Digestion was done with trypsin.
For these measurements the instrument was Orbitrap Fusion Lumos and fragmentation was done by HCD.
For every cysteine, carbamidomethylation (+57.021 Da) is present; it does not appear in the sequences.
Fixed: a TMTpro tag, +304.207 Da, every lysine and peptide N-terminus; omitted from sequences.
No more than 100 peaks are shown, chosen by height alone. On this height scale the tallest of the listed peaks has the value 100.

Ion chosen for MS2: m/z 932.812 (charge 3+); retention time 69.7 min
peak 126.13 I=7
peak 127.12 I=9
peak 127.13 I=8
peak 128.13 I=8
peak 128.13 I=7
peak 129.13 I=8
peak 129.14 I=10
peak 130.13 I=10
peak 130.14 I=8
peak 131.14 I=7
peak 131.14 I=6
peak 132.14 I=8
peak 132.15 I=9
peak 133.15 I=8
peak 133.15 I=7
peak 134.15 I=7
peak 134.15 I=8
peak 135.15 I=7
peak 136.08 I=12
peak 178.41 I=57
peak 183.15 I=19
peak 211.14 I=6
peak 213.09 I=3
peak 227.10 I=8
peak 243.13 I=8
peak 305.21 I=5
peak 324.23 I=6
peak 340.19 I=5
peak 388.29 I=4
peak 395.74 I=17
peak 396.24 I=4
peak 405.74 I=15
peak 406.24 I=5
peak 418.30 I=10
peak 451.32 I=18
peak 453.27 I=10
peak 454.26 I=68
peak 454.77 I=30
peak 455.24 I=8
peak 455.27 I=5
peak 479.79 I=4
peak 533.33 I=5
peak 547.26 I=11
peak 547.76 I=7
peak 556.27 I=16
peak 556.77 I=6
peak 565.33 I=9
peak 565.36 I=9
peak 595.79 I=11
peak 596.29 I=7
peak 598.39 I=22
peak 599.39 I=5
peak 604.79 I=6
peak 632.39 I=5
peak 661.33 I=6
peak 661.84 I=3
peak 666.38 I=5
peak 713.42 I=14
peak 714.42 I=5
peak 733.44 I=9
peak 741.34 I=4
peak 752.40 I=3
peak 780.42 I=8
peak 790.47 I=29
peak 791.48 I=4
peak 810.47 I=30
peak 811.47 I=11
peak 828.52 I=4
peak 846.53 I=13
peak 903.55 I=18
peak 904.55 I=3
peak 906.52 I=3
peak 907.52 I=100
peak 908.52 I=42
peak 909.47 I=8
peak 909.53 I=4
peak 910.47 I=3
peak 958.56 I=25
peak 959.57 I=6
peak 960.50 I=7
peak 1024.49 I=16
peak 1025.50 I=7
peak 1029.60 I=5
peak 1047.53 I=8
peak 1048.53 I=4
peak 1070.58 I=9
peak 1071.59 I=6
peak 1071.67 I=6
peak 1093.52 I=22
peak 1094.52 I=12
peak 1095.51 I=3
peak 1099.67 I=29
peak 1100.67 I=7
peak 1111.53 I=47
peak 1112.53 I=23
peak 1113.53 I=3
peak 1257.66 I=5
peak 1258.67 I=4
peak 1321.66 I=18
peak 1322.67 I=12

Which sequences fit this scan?
LM[Oxidation]TNEDSPIIEYYPPDFK (0.99)

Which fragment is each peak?
y5 at 907.52 | y5(2+) at 454.26 | b7 at 1111.53 | y5 13C at 908.52 | y5(2+) 13C at 454.77 | y4 at 810.47 | b7 13C at 1112.53 | b7-18 at 1093.52 | y2 at 598.39 | internal PI-28 at 183.15 | y1 at 451.32 | b9 at 1321.66 | b6 at 1024.49 | y4(2+) at 405.74 | y3 at 713.42 | Imm-Y at 136.08 | b7-18 13C at 1094.52 | b9 13C at 1322.67 | y4 13C at 811.47 | internal PIIE at 453.27 | b1 at 418.30 | reporter ion at 130.13 | reporter ion at 129.14 | reporter ion at 132.15 | y6 at 1070.58 | reporter ion at 127.12 | b2 at 565.33 | reporter ion at 132.14 | reporter ion at 127.13 | reporter ion at 130.14 | reporter ion at 133.15 | b7-64 at 1047.53 | b4 at 780.42 | reporter ion at 129.13 | reporter ion at 128.13 | b5 at 909.47 | internal IE at 243.13 | reporter ion at 134.15 | b6-64 at 960.50 | reporter ion at 133.15 | reporter ion at 135.15 | reporter ion at 126.13 | reporter ion at 128.13 | b6 13C at 1025.50 | reporter ion at 134.15 | reporter ion at 131.14 | y6 13C at 1071.59 | internal PI at 211.14 | reporter ion at 131.14 | internal PII at 324.23 | intact tag at 305.21 | y3 13C at 714.42 | b3 at 666.38 | b9-64 at 1257.66 | y2 13C at 599.39 | y5(2+) 13C2 at 455.27 | y4(2+) 13C at 406.24 | b7-64 13C at 1048.53 | y5 13C2 at 909.53 | b9-64 13C at 1258.67 | b7-18 13C2 at 1095.51 | b5 13C at 910.47 | internal PD at 213.09 | b7 13C2 at 1113.53

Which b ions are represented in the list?
b1, b2, b3, b4, b5, b6, b7 and b9.

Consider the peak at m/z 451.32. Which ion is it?
The peak at m/z 451.32 is assigned to y1, which represents the last residue (K), charge 1+.